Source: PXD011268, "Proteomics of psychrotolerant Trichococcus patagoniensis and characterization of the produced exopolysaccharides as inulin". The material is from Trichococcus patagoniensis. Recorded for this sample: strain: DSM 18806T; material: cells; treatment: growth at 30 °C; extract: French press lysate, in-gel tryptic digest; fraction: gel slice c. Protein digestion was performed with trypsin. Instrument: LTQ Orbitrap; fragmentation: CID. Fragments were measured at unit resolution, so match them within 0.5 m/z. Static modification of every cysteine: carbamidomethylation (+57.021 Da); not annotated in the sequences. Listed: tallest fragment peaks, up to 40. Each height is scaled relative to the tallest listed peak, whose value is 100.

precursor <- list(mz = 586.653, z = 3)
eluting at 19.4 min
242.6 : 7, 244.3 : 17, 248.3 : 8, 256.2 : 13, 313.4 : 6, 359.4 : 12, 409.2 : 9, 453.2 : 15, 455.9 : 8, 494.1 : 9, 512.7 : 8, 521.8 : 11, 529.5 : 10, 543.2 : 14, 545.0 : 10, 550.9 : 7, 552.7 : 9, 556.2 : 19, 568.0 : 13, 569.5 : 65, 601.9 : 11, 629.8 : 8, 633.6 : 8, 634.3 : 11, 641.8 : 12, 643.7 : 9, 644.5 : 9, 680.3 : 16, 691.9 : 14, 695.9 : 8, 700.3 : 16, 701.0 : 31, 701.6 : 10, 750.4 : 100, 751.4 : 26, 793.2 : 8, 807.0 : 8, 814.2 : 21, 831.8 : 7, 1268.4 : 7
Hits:
1. MKVIVVGCTHAGTSAVK (90%)
Mods: only the fixed ones | Monoisotopic mass: 1756.9328 Da | Intensity explained: 30% | Bond coverage: 5 of 16 | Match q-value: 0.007 | Species: Trichococcus patagoniensis
Peak labels:
* 545.0 = y11++
* 643.7 = y13++ +VV
* 700.3 = y14++ +I
* 750.4 = y15++ +V
* 814.2 = y16++ +K
* 543.2 = y16+++
* 359.4 = b3 +MKV